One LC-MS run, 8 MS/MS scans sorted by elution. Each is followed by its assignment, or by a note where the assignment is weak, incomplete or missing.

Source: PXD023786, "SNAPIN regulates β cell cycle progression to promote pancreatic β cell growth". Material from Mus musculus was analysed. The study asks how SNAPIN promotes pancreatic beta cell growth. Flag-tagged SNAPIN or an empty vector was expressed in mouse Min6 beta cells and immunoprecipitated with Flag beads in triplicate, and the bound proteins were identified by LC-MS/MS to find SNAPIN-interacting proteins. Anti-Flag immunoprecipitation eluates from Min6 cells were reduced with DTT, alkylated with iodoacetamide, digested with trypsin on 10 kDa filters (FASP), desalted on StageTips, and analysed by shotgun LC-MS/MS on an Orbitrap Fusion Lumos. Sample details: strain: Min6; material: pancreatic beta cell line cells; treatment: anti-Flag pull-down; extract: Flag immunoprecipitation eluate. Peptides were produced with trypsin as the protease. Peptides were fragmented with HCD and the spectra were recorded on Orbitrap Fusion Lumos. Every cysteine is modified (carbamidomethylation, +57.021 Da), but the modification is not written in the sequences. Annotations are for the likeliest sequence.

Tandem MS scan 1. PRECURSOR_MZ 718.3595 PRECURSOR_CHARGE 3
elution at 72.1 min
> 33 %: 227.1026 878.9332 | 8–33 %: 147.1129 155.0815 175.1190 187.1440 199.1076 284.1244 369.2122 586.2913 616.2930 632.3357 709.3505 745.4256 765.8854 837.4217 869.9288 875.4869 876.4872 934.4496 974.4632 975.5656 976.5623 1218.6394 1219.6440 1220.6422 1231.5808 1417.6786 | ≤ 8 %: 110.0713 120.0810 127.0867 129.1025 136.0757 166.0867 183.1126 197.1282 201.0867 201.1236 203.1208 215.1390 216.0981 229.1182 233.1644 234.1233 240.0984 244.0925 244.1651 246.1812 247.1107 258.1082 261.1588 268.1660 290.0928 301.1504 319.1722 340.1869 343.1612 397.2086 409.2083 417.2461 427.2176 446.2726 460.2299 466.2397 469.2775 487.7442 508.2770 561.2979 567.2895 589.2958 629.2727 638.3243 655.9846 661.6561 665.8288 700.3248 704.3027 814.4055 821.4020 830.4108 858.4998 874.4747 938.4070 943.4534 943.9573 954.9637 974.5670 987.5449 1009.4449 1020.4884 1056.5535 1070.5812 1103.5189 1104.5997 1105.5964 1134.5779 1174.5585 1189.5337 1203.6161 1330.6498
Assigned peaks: 110.0713 [imm(H)], 120.0810 [imm(F)], 175.1190 [y1], 240.0984 [internal GAE-H2O], 258.1082 [internal GAE], 268.1660 [b3], 284.1244 [internal GPE], 319.1722 [y3], 340.1869 [internal PEL], 369.2122 [a4], 397.2086 [b4], 427.2176 [internal PELS], 466.2397 [y4], 487.7442 [y9++], 567.2895 [y5], 616.2930 [y12++], 638.3243 [y6], 661.6561 [y19+++], 665.8288 [y13++], 765.8854 [y15++], 821.4020 [y16-H2O++], 830.4108 [y16++], 837.4217 [y8], 869.9288 [y17-H2O++], 878.9332 [y17++], 934.4496 [y18-H2O++], 943.4534 [y18++], 943.9573 [y18++ M+1], 1020.4884 [y20++], 1103.5189 [y10], 1174.5585 [y11], 1231.5808 [y12], 1330.6498 [y13], 1417.6786 [y14]
Interpretation: LGPEPELSVGAEHQAATFSGR
Probability: 0.99
Elemental formula: C93H145N27O32 | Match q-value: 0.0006 | Protein match: BLOC-1-related complex subunit 6 (Borcs6, Q9D6W8) | Position in protein: 8-28

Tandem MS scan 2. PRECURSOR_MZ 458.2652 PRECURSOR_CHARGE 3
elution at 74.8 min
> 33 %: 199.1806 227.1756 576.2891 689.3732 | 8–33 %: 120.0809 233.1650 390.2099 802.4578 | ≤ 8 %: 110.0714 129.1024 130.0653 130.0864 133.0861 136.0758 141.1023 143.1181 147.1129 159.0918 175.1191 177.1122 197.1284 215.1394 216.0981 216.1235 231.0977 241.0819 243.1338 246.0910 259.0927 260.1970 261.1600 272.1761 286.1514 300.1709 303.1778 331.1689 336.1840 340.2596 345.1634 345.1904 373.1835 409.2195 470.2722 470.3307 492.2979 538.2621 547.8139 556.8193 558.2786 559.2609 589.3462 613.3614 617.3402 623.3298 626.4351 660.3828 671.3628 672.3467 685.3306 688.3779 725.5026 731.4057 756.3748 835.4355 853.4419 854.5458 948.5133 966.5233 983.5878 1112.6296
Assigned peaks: 120.0809 [imm(F)], 129.1024 [y1-H2O], 130.0864 [y1-NH3], 147.1129 [y1], 233.1650 [a2], 260.1970 [y2], 261.1600 [b2], 470.3307 [y4], 492.2979 [y8++], 547.8139 [y9-H2O++], 556.8193 [y9++], 613.3614 [y10++], 626.4351 [y5], 725.5026 [y6], 854.5458 [y7], 983.5878 [y8], 1112.6296 [y9]
Interpretation: FLEEEVRPLLK
Probability: 0.99
Elemental formula: C64H105N15O18 | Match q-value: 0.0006 | Protein match: Adenylosuccinate lyase (Adsl, P54822) | Position in protein: 460-470

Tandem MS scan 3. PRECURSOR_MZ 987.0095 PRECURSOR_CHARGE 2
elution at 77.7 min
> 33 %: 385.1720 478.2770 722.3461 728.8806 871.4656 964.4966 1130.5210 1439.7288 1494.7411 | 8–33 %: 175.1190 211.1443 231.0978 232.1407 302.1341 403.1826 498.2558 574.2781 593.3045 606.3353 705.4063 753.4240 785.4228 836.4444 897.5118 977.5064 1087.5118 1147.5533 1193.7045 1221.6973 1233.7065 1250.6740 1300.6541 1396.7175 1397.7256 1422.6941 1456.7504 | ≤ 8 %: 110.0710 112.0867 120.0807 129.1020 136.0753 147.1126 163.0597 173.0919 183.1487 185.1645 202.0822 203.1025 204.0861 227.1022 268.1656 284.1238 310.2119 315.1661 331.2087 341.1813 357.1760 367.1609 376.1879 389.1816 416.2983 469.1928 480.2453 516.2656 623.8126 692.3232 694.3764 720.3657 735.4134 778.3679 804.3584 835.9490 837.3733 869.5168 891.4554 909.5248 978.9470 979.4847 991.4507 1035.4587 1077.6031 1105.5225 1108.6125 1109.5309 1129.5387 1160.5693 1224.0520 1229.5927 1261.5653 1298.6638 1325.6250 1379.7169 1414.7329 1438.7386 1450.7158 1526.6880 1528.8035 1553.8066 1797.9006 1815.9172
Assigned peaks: 112.0867 [imm(R-NH3)], 120.0807 [imm(F)], 173.0919 [internal AT], 175.1190 [y1], 183.1487 [internal IP-CO], 203.1025 [a2], 211.1443 [internal IP], 231.0978 [b2], 232.1407 [y2], 284.1238 [b3-H2O], 302.1341 [b3], 310.2119 [internal PLV], 331.2087 [y3], 385.1720 [b4-H2O], 403.1826 [b4], 478.2770 [y4], 498.2558 [b5-H2O], 516.2656 [b5], 574.2781 [y10++], 593.3045 [y5], 623.8126 [y11++], 720.3657 [y13-NH3++], 722.3461 [y6], 728.8806 [y13++], 785.4228 [y14++], 835.9490 [y15++], 836.4444 [y15++ M+1], 837.3733 [y7], 871.4656 [y16++], 977.5064 [precursor-H2O++], 1129.5387 [y10-H2O], 1130.5210 [y10-NH3], 1147.5533 [y10], 1229.5927 [y11-NH3], 1250.6740 [b12], 1379.7169 [b13], 1438.7386 [y13-H2O], 1439.7288 [y13-NH3], 1456.7504 [y13], 1494.7411 [b14], 1797.9006 [b17]
Interpretation: TEATIPLVPGRDEDFVGR with an M+1 precursor
Probability: 0.99
Elemental formula: C86H138N24O29 | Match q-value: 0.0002 | Protein match: NEDD4 family-interacting protein 1 (Ndfip1, Q8R0W6) | Position in protein: 84-101

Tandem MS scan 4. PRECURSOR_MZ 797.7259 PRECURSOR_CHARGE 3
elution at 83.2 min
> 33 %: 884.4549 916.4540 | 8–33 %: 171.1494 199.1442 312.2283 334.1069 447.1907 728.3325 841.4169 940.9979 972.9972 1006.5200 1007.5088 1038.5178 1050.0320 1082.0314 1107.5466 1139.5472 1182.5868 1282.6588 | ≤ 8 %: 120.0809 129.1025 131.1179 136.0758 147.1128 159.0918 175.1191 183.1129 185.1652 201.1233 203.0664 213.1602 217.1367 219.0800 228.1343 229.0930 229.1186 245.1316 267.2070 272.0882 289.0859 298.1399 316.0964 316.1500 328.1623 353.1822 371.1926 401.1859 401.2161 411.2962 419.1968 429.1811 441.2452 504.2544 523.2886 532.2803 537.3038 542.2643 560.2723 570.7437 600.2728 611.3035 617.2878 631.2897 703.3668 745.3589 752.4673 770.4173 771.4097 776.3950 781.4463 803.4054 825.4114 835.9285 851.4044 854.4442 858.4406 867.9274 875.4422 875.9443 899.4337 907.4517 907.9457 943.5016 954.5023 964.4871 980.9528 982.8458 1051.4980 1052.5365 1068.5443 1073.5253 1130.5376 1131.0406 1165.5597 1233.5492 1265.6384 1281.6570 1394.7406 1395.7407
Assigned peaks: 120.0809 [imm(F)], 175.1191 [y1], 201.1233 [a2], 229.1186 [b2], 298.1399 [b3-H2O], 316.0964 [internal N[Deamidated]SM-H2O], 316.1500 [b3], 334.1069 [internal N[Deamidated]SM], 401.2161 [y3], 419.1968 [a4], 429.1811 [b4-H2O], 447.1907 [b4], 504.2544 [y8++], 532.2803 [a5], 542.2643 [b5-H2O], 560.2723 [b5], 703.3668 [y11++], 771.4097 [y13-CH4SO++], 776.3950 [precursor-CH4SO+++], 803.4054 [y13++], 835.9285 [y14-CH4SO++], 867.9274 [y14++], 884.4549 [y15-CH4SO++], 907.4517 [y15-H2O++], 907.9457 [y15-NH3++], 916.4540 [y15++], 940.9979 [y16-CH4SO++], 943.5016 [y8-CH4SO], 964.4871 [y16-NH3++], 972.9972 [y16++], 1006.5200 [y17-CH4SO++], 1038.5178 [y17++], 1050.0320 [y18-CH4SO++], 1073.5253 [y18-NH3++], 1082.0314 [y18++], 1107.5466 [y19-CH4SO++], 1130.5376 [y19-H2O++], 1131.0406 [y19-NH3++], 1139.5472 [y19++]
Interpretation: LN[Deamidated]SMLPEAERLEPFSM[Oxidation]KPER
Probability: 0.98
Elemental formula: C103H167N27O34S2 | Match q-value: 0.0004 | Protein match: BLOC-1-related complex subunit 5 (Borcs5, Q9D920) | Position in protein: 173-192

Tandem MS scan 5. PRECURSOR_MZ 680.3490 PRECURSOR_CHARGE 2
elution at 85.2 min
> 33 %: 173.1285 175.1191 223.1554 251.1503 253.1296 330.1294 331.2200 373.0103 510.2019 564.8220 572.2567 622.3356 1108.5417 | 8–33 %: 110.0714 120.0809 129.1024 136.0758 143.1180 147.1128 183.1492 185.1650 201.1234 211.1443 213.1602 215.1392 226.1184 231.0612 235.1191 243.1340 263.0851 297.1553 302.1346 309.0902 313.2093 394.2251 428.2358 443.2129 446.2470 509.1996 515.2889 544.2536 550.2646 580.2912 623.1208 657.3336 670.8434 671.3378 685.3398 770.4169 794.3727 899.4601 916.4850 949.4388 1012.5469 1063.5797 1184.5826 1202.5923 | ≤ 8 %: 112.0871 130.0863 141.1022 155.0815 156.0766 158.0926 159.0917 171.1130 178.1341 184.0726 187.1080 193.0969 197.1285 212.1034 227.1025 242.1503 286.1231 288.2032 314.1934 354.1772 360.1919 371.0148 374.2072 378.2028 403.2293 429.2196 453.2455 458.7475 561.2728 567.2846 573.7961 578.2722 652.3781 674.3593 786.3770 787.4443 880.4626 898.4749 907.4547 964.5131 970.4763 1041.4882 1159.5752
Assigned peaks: 112.0871 [imm(R-NH3)], 158.0926 [y1-NH3], 175.1191 [y1], 231.0612 [b2], 302.1346 [a3], 313.2093 [y2-H2O], 314.1934 [y2-NH3], 330.1294 [b3], 331.2200 [y2], 394.2251 [y6++], 428.2358 [y3-H2O], 429.2196 [y3-NH3], 443.2129 [b4], 446.2470 [y3], 458.7475 [y7++], 515.2889 [y8++], 561.2728 [y4], 564.8220 [y9++], 572.2567 [b5], 622.3356 [y10++], 657.3336 [y5-NH3], 670.8434 [precursor-H2O++], 671.3378 [precursor-NH3++], 674.3593 [y5], 685.3398 [b6], 770.4169 [y6-NH3], 787.4443 [y6], 898.4749 [y7-H2O], 899.4601 [y7-NH3], 916.4850 [y7], 1012.5469 [y8-NH3], 1184.5826 [b10]
Interpretation: DDVLEILDDRR with an M+1 precursor
Probability: 0.99
Elemental formula: C56H95N17O22 | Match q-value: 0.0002 | Protein match: Epidermal growth factor receptor kinase substrate 8 (Eps8, Q08509) | Position in protein: 554-564

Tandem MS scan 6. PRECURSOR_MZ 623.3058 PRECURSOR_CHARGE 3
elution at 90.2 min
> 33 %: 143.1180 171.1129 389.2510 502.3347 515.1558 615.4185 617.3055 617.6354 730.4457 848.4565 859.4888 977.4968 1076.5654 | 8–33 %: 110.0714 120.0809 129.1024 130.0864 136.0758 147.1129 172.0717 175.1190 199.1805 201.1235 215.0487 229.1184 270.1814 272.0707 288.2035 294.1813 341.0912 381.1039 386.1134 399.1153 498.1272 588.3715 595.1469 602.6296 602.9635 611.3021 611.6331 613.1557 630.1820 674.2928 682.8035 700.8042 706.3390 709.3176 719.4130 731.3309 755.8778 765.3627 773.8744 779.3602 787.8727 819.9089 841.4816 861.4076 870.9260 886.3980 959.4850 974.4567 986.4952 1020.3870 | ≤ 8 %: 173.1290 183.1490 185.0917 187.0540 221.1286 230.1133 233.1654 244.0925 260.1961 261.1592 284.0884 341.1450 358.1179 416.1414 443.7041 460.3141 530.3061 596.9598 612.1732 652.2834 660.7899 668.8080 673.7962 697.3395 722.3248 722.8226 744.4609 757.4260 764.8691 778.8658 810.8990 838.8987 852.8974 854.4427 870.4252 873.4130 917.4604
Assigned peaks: no assignments
Interpretation: unknown

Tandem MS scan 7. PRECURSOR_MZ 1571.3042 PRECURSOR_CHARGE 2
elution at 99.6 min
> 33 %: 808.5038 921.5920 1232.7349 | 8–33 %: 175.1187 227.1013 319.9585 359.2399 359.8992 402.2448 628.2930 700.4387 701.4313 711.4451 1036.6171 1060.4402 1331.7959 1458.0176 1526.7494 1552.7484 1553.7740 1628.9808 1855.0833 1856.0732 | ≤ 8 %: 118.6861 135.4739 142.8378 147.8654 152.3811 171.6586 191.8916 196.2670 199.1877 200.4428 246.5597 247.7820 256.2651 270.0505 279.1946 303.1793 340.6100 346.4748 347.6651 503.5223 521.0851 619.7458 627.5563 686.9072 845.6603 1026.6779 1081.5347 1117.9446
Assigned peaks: 175.1187 [y1], 227.1013 [internal EP], 303.1793 [y2], 402.2448 [y3], 628.2930 [b7], 711.4451 [y6], 808.5038 [y7], 921.5920 [y8], 1036.6171 [y9], 1060.4402 [b11], 1232.7349 [y11], 1331.7959 [y12], 1628.9808 [y15], 1855.0833 [y17], 1856.0732 [y17 M+1]
Interpretation: VAGEAAETDSEPEPEPTVVPVDLPPLVVQR with an M+1 precursor
Probability: 0.90
Elemental formula: C138H222N34O49 | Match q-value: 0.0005 | Protein match: Biogenesis of lysosome-related organelles complex 1 subunit 3 (Bloc1s3, Q5U5M8) | Position in protein: 52-81

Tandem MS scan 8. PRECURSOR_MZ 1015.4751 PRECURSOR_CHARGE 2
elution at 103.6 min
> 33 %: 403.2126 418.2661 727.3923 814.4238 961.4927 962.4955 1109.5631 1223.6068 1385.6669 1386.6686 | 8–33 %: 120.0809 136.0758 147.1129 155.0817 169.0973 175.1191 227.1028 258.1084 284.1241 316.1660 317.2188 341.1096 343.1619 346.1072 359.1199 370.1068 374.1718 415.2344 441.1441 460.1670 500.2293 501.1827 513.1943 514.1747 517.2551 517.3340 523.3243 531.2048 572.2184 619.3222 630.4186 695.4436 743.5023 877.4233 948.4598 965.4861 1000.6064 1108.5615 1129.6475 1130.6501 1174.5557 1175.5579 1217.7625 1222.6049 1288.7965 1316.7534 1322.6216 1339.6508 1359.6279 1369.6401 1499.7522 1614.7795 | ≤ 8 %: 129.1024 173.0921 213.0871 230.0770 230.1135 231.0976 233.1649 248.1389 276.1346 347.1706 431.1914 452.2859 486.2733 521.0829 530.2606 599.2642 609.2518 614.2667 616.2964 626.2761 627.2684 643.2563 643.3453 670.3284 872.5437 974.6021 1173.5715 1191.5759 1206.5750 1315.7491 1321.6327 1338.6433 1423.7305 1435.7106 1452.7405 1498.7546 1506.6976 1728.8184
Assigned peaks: 120.0809 [imm(F)], 136.0758 [imm(Y)], 155.0817 [b2-H2O], 173.0921 [b2], 175.1191 [y1], 284.1241 [b3-H2O], 341.1096 [internal END-H2O], 343.1619 [internal NDI], 359.1199 [internal END], 403.2126 [y3], 460.1670 [internal TEND], 500.2293 [y4-NH3], 513.1943 [b5-H2O], 514.1747 [b5-NH3], 517.2551 [y4], 531.2048 [b5], 626.2761 [b6-H2O], 627.2684 [b6-NH3], 727.3923 [y6], 814.4238 [y7], 961.4927 [y8], 962.4955 [y8 M+1], 1108.5615 [y9], 1109.5631 [y9 M+1], 1222.6049 [y10], 1223.6068 [y10 M+1], 1385.6669 [y11], 1386.6686 [y11 M+1], 1498.7546 [y12], 1499.7522 [y12 M+1]
Interpretation: ATENDIYNFFSPLNPMR with an M+1 precursor
Probability: 0.50
Other possibilities: ATENDIYN[Deamidated]FFSPLNPMR, probability 0.40
Either deamidation, or the instrument picked a heavier isotope.
Protein match: Heterogeneous nuclear ribonucleoprotein H2 (Hnrnph2, P70333) | Position in protein: 300-316